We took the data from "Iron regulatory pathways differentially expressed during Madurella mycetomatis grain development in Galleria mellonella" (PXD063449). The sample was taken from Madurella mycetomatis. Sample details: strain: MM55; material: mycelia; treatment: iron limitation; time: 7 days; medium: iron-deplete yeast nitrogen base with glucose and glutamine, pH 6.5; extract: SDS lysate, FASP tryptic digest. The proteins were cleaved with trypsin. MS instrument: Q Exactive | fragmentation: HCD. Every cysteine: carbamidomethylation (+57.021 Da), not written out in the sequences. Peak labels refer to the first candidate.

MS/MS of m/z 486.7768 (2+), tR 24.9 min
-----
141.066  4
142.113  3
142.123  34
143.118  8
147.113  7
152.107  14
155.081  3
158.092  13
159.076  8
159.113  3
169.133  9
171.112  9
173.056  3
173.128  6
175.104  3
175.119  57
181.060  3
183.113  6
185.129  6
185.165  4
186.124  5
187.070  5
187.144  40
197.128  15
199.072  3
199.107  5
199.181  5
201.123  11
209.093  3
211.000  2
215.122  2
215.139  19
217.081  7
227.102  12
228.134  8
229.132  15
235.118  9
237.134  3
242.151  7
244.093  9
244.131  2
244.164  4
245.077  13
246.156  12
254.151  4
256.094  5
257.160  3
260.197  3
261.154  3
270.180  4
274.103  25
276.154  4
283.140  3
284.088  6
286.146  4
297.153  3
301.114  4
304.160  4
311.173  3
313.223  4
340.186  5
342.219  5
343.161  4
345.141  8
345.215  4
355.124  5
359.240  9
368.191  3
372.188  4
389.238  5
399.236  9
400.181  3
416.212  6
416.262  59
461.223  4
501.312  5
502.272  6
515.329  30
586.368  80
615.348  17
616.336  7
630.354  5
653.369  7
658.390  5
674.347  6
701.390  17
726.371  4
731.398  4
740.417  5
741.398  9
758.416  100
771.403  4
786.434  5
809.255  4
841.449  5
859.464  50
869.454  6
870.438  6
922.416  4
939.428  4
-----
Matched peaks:
mz,ion
175.12,y1 +R
246.16,y2 +A
359.24,y3 +I
416.26,y4 +G
515.33,y5 +V
586.37,y6 +A
701.39,y7 +D
758.42,y8 +G
859.46,y9 +T
215.14,b2 +LT
158.09,y1-NH3
229.13,y2-NH3
399.24,y4-NH3
841.45,y9-H2O
197.13,b2-H2O
254.15,b3-H2O
187.14,a2
244.16,a3
141.07,TG-H2O internal
143.12,AV-CO internal
159.08,TG internal
171.11,AV internal
173.06,GD internal
185.13,IA internal
187.07,DA internal
228.13,AVG internal
242.15,GIA internal
244.09,GDA internal
256.09,TGD-H2O internal
270.18,VGI internal
274.10,TGD internal
343.16,GDAV internal
345.14,TGDA internal
Match: LTGDAVGIAR
Posterior probability: 0.99
Elemental formula: C41H73N13O14; Calculated monoisotopic mass: 971.5400 Da; Precursor mass error: -1.0 ppm; Share of listed intensity explained: 63%; Cleavages seen: 9 of 9; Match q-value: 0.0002; Protein match: Plasma membrane ATPase (MMYC01_206915, A0A175VWV0); Taxon: Madurella mycetomatis; Observed mass: 971.539 Da; Order taken from the database: none